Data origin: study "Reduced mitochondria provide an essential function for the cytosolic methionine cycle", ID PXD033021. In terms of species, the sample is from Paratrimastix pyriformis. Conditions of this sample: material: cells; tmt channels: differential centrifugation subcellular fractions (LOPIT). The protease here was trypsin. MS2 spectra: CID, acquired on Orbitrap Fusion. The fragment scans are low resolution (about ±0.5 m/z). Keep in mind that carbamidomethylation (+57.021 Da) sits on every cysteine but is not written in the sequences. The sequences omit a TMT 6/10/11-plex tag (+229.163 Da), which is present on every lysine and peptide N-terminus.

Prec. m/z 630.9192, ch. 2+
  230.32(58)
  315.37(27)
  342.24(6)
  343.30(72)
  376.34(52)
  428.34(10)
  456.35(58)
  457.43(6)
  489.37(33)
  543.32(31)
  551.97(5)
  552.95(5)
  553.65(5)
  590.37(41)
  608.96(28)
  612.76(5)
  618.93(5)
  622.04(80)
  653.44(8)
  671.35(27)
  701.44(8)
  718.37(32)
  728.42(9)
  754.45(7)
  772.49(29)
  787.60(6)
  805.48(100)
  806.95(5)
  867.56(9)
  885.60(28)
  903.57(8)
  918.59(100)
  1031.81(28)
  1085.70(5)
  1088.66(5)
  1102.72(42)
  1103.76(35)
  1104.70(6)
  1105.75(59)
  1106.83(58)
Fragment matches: 376.34 = y1 +K, 489.37 = y2 +L, 590.37 = y3 +T, 718.37 = y4 +Q, 805.48 = y5 +S, 918.59 = y6 +L, 343.30 = b1 +L, 456.35 = b2 +L, 543.32 = b3 +S, 671.35 = b4 +Q, 772.49 = b5 +T, 885.60 = b6 +L, 701.44 = y4-NH3, 787.60 = y5-H2O, 653.44 = b4-H2O, 754.45 = b5-H2O, 867.56 = b6-H2O, 315.37 = a1, 428.34 = a2, 622.04 = p-H2O^2, 457.43 = b2 M+1
Proposed peptide: LLSQTLK
Match confidence: very strong, 99%
Not ruled out: none in contention
Mods: only the fixed ones
Formula: C52[13C]8H107N11[15N]2O15
Matched intensity: 67%
Bonds covered: 6 of 6
Protein: RNA helicase (PAPYR_702, A0ABQ8UW72)
Species: Paratrimastix pyriformis
Residues whose order the peaks leave open: none